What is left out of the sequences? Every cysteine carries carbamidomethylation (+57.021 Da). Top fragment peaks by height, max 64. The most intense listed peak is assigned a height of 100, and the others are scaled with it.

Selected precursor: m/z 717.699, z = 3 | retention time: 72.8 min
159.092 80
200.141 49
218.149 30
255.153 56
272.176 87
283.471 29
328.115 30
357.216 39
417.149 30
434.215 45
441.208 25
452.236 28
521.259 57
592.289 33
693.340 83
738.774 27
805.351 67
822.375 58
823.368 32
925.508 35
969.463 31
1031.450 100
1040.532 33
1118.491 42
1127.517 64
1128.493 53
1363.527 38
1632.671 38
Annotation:
  218.15 y2
  521.26 y5
  592.29 y6
  693.34 y7
  822.38 y8
  969.46 y9
  1127.52 y11
  357.22 b3
  925.51 b8
  805.35 y8-NH3
  328.12 int. PDD
Best match: KVEKPDDLVSAFETASSEAK
Probability correct: 90%
Modifications: none | Chemical formula: C93H151N23O35 | Calculated mass: 2150.0743 Da | Share of listed intensity explained: 40% | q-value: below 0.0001 | From protein: Biotin carboxylase (accC, A0A0H2ZNI3) | Residues whose order the peaks leave open: K1-E3, K4-L8, S10-A11, S16-E18, A19-K20

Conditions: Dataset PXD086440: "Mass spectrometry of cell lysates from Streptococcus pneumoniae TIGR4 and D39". The study covers Streptococcus pneumoniae TIGR4 and Streptococcus pneumoniae D39. The protease used was trypsin. The instrument was Q Exactive HF.